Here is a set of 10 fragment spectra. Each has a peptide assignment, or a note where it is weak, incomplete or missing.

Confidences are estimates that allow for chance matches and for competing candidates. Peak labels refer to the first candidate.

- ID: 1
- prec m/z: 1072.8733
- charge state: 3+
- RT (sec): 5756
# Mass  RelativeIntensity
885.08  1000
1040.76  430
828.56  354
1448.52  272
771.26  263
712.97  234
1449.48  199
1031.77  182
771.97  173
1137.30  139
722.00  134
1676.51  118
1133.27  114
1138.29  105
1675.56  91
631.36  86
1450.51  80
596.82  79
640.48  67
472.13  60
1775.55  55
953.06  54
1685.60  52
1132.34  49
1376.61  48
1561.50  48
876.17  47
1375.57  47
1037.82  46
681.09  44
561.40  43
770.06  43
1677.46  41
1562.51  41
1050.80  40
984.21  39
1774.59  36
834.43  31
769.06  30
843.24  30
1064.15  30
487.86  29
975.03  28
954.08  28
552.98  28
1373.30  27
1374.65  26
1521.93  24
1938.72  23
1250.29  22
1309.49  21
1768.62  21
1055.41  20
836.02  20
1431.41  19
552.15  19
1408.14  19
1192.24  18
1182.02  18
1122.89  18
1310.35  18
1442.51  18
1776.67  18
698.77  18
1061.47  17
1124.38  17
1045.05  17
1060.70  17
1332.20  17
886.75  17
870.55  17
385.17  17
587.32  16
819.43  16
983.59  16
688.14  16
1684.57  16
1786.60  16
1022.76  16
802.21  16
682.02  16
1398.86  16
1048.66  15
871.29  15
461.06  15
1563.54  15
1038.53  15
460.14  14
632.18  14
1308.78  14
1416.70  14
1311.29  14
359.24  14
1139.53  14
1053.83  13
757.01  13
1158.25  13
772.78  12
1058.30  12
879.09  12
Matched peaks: y4 = 472.13 | y10 = 1137.30 | y11 +I = 1250.29 | y13 +PT = 1448.52 | y14 +L = 1561.50 | y15 +N = 1675.56 | y16 +V = 1774.59 | b3 +[+229.1629]-ADH = 552.98 | b4 +Q = 681.09 | b9²⁺ = 596.82 | b11²⁺ +SY = 722.00 | b12²⁺ +V = 771.26 | b13²⁺ +N = 828.56 | b14 +L = 1768.62 | b14²⁺ = 885.08 | b17²⁺ +PTI = 1040.76 | b19²⁺ +AL = 1132.34 | b10-H2O²⁺ = 631.36 | b17-H2O²⁺ or b17-NH3²⁺ = 1031.77 | b4 M+1 = 682.02 | y10 M+1 = 1138.29 | y13 M+1 = 1449.48 | y14 M+1 = 1562.51
Best hit: [+229.1629]-ADHQPLTEASYVNLPTIALC[+47.9847]NTDSPLR - 90%
Modified residues: a TMT 6/10/11-plex tag on the N-terminus and trioxidation on C20; Molecular formula: C135[13C]4H223N36[15N]O48S

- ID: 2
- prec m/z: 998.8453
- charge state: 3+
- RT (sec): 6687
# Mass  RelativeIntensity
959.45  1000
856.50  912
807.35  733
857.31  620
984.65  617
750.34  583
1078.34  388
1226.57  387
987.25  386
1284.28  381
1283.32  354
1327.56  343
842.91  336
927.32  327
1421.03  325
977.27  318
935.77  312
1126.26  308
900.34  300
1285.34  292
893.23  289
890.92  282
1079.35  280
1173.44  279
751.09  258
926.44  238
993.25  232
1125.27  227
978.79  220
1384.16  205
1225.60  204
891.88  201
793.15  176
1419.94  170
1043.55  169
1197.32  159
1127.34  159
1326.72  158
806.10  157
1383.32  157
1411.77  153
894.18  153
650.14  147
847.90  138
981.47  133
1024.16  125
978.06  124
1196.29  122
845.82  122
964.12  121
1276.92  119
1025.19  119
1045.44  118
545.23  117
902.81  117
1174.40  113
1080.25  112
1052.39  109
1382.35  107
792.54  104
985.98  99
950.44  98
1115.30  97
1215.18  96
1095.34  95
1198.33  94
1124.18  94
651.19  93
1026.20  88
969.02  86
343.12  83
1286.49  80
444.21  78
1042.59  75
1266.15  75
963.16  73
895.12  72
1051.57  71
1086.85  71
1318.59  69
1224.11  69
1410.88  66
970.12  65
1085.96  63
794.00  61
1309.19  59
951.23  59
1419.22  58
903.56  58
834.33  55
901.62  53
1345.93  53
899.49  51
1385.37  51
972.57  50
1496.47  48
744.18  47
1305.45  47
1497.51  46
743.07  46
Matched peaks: y5 = 650.14 | y7 +GV = 806.10 | y8 +S = 893.23 | y9 +M = 1024.16 | y10 +T = 1125.27 | y11 +A = 1196.29 | y12 +S = 1283.32 | y13 +V = 1382.35 | y16²⁺ +NH[+57.0215]L = 902.81 | y17²⁺ +L = 959.45 | y20²⁺ +YGD = 1126.26 | y22²⁺ +PT = 1225.60 | y24²⁺ +TT = 1326.72 | b1 +[+229.1629]-L = 343.12 | b2 +T = 444.21 | b3 +T = 545.23 | b8 = 1078.34 | b10 +LN = 1305.45 | b11²⁺ +H[+57.0215] = 750.34 | b12²⁺ +L = 807.35 | b13²⁺ +V = 856.50 | b14²⁺ +S = 900.34 | b15²⁺ +A = 935.77 | b16²⁺ +T = 985.98 | b17²⁺ +M = 1051.57 | b18²⁺ +S = 1095.34 | b24²⁺ = 1410.88 | b14-H2O²⁺ = 890.92 | b15-H2O²⁺ = 926.44 | b17-H2O²⁺ = 1042.59 | b18-H2O²⁺ = 1085.96 | b9-H2O or b20²⁺ = 1173.44 | y8 M+1 = 894.18 | b8 M+1 = 1079.35
Best hit: [+229.1629]-LTTPTYGDLNH[+57.0215]LVSATMSGVTTC[+57.0215]LR - 90%
Modified residues: a TMT 6/10/11-plex tag on the N-terminus, carbamidomethylation on H11 and carbamidomethylation on C23; Molecular formula: C125[13C]4H213N34[15N]O42S2

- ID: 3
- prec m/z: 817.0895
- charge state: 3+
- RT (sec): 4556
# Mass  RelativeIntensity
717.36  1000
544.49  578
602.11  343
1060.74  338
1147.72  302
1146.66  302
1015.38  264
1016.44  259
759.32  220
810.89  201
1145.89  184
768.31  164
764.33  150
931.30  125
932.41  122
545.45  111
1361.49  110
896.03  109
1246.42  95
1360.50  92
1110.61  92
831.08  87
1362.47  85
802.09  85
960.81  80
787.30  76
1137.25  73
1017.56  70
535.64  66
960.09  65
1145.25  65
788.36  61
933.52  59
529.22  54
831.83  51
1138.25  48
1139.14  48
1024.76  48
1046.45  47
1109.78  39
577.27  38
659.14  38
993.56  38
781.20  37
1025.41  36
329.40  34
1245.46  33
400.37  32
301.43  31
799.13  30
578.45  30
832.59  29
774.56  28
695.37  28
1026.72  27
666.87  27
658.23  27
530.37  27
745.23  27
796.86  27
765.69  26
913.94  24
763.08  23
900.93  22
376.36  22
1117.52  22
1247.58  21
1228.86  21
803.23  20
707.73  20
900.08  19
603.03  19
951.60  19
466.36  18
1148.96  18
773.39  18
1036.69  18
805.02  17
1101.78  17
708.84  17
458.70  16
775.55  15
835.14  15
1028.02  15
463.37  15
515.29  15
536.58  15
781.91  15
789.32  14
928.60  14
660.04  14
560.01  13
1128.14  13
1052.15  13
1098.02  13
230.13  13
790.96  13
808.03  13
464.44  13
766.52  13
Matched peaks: y1 +K[+229.1629] = 376.36 | y3 +NS = 577.27 | y6 +PAW = 931.30 | y7²⁺ +R = 544.49 | y8²⁺ +D = 602.11 | y10²⁺ +TE = 717.36 | y11²⁺ +D = 774.56 | y12²⁺ +L = 831.08 | y14²⁺ +EE = 960.09 | b3 +[+229.1629]-VAE = 529.22 | b4 +E = 658.23 | b5 +E = 787.30 | b7 +LD = 1015.38 | b9 +TE = 1245.46 | b10 +D = 1360.50 | y4-H2O = 745.23 | b11²⁺ or a5 = 759.32
Best hit: [+229.1629]-VAEEELDTEDRPAWNSK[+229.1629] at M+2 - 75%; [+229.1629]-VAEEELDTEDRPAWN[+0.9840]SK[+229.1629] at M+1 - 25%
The extra dalton could be deamidation or an isotope peak.

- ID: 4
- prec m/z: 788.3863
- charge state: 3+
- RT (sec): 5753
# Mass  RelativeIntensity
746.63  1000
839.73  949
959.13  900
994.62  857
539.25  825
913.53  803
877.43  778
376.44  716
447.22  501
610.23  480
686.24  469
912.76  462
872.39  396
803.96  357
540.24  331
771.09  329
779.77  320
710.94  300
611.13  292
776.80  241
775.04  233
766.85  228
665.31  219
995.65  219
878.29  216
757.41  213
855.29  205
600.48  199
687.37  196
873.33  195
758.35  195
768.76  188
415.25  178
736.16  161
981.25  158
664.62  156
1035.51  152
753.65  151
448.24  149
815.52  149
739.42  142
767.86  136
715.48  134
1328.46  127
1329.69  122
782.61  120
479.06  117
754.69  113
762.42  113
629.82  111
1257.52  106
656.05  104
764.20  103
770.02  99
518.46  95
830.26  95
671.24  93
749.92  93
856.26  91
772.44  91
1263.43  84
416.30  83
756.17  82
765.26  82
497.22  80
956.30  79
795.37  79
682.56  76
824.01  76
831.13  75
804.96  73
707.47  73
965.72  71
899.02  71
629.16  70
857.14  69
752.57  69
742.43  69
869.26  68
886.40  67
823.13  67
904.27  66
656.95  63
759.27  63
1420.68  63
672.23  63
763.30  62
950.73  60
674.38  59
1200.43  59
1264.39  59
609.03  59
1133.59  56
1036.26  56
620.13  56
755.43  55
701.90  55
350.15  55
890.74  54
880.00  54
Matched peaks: no ion series assigned
Best hit: not identified

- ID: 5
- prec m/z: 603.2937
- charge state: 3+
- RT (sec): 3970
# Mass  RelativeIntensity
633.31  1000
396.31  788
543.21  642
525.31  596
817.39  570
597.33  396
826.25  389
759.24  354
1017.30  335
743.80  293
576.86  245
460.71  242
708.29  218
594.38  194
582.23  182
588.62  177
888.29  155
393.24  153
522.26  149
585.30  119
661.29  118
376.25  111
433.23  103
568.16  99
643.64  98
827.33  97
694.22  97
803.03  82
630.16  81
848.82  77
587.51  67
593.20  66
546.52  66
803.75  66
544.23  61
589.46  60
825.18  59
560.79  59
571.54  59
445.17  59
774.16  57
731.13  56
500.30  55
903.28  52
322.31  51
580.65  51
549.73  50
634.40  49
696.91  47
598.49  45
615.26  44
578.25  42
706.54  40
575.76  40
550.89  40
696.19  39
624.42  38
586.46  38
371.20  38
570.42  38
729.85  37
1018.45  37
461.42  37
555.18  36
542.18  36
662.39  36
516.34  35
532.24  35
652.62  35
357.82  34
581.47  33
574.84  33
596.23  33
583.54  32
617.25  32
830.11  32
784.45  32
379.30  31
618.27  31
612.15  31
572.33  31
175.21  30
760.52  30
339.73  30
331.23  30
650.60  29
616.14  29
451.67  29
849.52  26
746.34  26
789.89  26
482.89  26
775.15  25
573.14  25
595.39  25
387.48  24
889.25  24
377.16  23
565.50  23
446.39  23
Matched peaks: y3 +AFR = 393.24 | y4 +E = 522.26 | y6²⁺ +IR = 396.31 | y7²⁺ +E = 460.71 | y8²⁺ +E = 525.31 | y10²⁺ +SE = 633.31 | b3 +[+229.1629]-DTD[-18.0106] = 543.21 | b4 +S = 630.16 | b5 +E = 759.24 | b6 +E = 888.29 | b7 +E = 1017.30 | b9²⁺ +IR = 643.64 | b10²⁺ +E = 708.29 | b11²⁺ +A = 743.80 | b12²⁺ +F = 817.39 | y5-NH3 = 661.29 | prec-H2O³⁺ = 597.33 | b3 M+1 = 544.23 | y5-NH3 M+1 = 662.39 | b6 M+1 = 889.25 | b7 M+1 = 1018.45
Best hit: [+229.1629]-DTD[-18.0106]SEEEIREAFR - 55%; [+229.1629]-D[-18.0106]TDSEEEIREAFR - 15%; [+229.1629]-DT[-18.0106]DSEEEIREAFR - 15%
The doubt is over which residue is modified.

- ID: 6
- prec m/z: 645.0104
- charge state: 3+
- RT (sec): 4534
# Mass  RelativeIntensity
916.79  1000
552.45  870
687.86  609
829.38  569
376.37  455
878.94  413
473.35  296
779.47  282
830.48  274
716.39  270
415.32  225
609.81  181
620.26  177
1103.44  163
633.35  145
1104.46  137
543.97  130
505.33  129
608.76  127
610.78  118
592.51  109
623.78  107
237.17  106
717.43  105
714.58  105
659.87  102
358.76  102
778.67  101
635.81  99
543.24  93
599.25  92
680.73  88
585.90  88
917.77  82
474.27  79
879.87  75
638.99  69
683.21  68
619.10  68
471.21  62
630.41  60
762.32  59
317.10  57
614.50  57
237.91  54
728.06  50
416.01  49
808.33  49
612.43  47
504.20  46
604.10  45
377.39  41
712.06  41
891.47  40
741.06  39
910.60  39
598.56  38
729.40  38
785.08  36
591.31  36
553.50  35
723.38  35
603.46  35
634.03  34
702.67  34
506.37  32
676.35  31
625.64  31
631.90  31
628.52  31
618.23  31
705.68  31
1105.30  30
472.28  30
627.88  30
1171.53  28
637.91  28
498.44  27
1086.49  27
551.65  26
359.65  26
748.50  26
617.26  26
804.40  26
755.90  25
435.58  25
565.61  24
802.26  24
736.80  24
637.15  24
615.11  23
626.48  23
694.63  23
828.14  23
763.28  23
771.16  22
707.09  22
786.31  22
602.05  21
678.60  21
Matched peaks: y1 +K[+229.1629] = 376.37 | y2 +E = 505.33 | y3 +Q = 633.35 | y4 +E = 762.32 | y5 +E = 891.47 | y7 +PD = 1103.44 | y7²⁺ = 552.45 | y8²⁺ +L = 608.76 | b4 = 617.26 | b5 +V = 716.39 | b5²⁺ = 358.76 | b6 +L = 829.38 | b6²⁺ = 415.32 | b9²⁺ +PDE = 585.90 | b11²⁺ +EQ = 714.58 | b12²⁺ +E = 778.67 | y7-H2O²⁺ = 543.24 | b4-H2O = 599.25 | y1 M+1 = 377.39 | y2 M+1 = 506.37 | b5 M+1 = 717.43 | y4 M+1 = 763.28 | b6 M+1 = 830.48 | y7 M+1 = 1104.46
Best hit: [+229.1629]-AMGQVLPDEEQEK[+229.1629] at M+1 - 99%
Modified residues: a TMT 6/10/11-plex tag on the N-terminus and a TMT 6/10/11-plex tag on K13; Molecular formula: C77[13C]8H140N18[15N]2O28S

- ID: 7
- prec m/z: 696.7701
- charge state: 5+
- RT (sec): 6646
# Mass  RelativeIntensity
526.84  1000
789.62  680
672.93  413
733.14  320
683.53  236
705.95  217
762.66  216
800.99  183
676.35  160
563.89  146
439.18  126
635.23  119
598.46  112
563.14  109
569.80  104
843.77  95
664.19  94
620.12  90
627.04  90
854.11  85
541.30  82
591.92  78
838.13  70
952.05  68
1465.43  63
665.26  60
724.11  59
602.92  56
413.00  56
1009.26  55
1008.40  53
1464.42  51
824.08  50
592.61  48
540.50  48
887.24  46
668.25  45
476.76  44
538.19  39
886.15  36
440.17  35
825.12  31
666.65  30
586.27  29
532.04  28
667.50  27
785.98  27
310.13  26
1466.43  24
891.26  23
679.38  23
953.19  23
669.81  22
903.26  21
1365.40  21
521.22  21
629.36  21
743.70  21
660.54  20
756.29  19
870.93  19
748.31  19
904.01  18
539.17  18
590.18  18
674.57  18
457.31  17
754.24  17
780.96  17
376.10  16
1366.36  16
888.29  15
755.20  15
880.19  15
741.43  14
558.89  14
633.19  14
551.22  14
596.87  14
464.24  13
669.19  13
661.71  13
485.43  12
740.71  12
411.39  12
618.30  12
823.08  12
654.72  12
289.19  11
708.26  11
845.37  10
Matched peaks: y8²⁺ = 563.14 | y9²⁺ +L = 620.12 | y10²⁺ +I = 676.35 | y12²⁺ +PE = 789.62 | y13²⁺ +E = 854.11 | y13³⁺ = 569.80 | y16³⁺ +PIV = 672.93 | y17³⁺ +V = 705.95 | y19³⁺ +GI = 762.66 | y20³⁺ +N[+0.9840] = 800.99 | y21³⁺ +Q = 843.77 | y24²⁺ +IC[+57.0215]Q = 1465.43 | b4 = 664.19 | b8²⁺ = 598.46 | b9²⁺ +G = 627.04 | b10²⁺ +I = 683.53 | b11²⁺ +V = 733.14
Best hit: [+229.1629]-YASIC[+57.0215]QQN[+0.9840]GIVPIVEPEILPDGDHDLK[+229.1629] - 80%; [+229.1629]-YASIC[+57.0215]Q[+0.9840]QNGIVPIVEPEILPDGDHDLK[+229.1629] - 15%
The doubt is over which residue is modified.

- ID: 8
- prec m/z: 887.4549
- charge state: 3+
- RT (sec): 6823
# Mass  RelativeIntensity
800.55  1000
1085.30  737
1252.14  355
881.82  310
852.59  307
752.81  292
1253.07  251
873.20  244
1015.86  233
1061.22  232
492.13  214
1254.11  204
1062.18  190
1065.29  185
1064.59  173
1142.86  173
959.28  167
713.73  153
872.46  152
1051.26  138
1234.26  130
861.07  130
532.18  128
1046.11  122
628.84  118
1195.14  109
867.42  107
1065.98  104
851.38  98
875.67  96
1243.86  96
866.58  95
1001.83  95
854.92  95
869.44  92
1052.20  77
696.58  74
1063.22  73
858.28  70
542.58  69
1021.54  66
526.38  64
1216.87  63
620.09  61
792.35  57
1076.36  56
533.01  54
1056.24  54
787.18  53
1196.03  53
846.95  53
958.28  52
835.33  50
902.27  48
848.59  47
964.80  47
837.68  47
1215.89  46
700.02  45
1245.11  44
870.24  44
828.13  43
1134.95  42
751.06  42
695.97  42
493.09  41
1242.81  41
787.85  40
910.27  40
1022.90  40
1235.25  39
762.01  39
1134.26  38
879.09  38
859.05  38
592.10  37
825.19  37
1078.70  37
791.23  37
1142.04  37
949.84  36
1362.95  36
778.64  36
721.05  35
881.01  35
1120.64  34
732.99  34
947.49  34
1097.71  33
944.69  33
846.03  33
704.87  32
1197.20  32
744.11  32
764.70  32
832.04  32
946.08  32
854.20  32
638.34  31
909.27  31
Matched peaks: y4 = 532.18 | y7 +NLV = 858.28 | y8 +T = 959.28 | y13²⁺ = 800.55 | y19²⁺ = 1085.30 | y20²⁺ +D = 1142.86 | b2 +[+229.1629]-FD = 492.13 | b4 +GA = 620.09 | b8 = 1061.22 | b11²⁺ +LTE[+21.9819] = 713.73 | b13²⁺ +FQ = 851.38 | b16²⁺ +TNL = 1015.86 | b17²⁺ +V = 1065.29 | b19²⁺ +PY = 1195.14 | b20²⁺ +P = 1243.86 | y10 or b20-H2O²⁺ = 1234.26 | b2 M+1 = 493.09 | y4 M+1 = 533.01 | b8 M+1 = 1062.18
Best hit: [+229.1629]-FDGALNVDLTEFQTNLVPYPR with a sodium ion in place of a proton (+21.982 Da); the site is not settled - 90%

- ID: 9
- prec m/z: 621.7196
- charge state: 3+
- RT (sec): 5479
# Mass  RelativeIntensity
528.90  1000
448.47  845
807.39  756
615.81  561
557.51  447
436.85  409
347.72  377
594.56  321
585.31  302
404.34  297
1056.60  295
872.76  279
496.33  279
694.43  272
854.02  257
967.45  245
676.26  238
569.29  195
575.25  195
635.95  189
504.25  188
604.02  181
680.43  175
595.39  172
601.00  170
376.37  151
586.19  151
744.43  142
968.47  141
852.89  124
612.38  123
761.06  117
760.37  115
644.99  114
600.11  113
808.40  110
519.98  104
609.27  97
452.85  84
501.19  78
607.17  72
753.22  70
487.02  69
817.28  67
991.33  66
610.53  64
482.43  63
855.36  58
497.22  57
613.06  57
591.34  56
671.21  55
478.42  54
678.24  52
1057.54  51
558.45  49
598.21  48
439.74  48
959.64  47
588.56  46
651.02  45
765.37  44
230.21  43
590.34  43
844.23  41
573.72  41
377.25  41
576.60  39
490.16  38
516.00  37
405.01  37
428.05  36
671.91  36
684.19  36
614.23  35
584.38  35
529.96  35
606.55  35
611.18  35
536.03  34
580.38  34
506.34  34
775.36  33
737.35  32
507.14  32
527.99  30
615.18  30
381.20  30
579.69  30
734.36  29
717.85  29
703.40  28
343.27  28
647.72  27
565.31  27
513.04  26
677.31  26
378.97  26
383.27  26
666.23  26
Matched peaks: y1 +K[+229.1629] = 376.37 | y2 +Q = 504.25 | y3 +A = 575.25 | y4 +T = 676.26 | y5 +V = 775.36 | y6²⁺ +P = 436.85 | y7 +S = 959.64 | y8 +P = 1056.60 | y8²⁺ = 528.90 | y9²⁺ +L = 585.31 | y12²⁺ +TIH = 761.06 | b1 +[+229.1629]-I = 343.27 | b4 +TIH = 694.43 | b4²⁺ = 347.72 | b5 +L = 807.39 | b5²⁺ = 404.34 | b6²⁺ +P = 452.85 | b7²⁺ +S = 496.33 | b9²⁺ +PV = 594.56 | b11²⁺ +TA = 680.43 | b12²⁺ +Q = 744.43 | y8-H2O²⁺ = 519.98 | b10-H2O²⁺ = 635.95 | b3 or y3-H2O = 557.51 | b10²⁺ or y10-H2O²⁺ = 644.99 | prec-H2O³⁺ = 615.81 | y1 M+1 = 377.25 | y4 M+1 = 677.31 | b5 M+1 = 808.40 | y8 M+1 = 1057.54
Best hit: [+229.1629]-ITIHLPSPVTAQK[+229.1629] - 99%
Modified residues: a TMT 6/10/11-plex tag on the N-terminus and a TMT 6/10/11-plex tag on K13; Molecular formula: C80[13C]8H149N19[15N]2O22; Specificity: one end was not made by the enzyme

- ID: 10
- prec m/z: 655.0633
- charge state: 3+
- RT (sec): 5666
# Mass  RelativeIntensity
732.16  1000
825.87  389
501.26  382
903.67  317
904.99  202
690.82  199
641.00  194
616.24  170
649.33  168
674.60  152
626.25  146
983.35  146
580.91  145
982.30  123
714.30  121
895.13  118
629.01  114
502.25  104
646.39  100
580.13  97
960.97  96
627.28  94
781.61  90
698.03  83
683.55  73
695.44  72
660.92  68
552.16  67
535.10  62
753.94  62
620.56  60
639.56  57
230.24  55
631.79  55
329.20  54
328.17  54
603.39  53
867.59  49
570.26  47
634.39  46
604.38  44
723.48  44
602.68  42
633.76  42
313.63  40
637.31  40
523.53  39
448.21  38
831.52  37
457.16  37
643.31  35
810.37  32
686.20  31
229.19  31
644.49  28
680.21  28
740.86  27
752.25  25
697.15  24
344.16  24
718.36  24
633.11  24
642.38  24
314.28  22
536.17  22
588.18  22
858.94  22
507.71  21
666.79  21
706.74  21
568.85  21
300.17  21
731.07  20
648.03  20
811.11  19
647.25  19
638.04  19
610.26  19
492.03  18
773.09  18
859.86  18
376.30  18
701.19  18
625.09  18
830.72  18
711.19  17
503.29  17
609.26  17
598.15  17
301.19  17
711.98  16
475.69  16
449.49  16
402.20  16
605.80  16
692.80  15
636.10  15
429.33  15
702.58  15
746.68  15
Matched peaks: y5 = 501.26 | y6 +N[+0.9840] = 616.24 | y8²⁺ +YK[+229.1629] = 568.85 | y12²⁺ = 753.94 | b1 +[+229.1629]-N = 344.16 | b2 +L = 457.16 | b3 +L = 570.26 | b8²⁺ = 674.60 | b9²⁺ +N[+0.9840] = 732.16 | b10²⁺ +V = 781.61 | b13²⁺ +VGA = 895.13 | prec-H2O³⁺ = 649.33 | y5 M+1 = 502.25
Best hit: [+229.1629]-NLLSVAYK[+229.1629]N[+0.9840]VVGAR - 98%
Modified residues: a TMT 6/10/11-plex tag on the N-terminus, a TMT 6/10/11-plex tag on K8 and deamidation on N9; Molecular formula: C83[13C]8H153N21[15N]2O24

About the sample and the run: The sample comes from Mus musculus. Peptides were produced with trypsin as the protease. Spectra were acquired by CID fragmentation. Expect fragment mass errors of up to 0.5 m/z.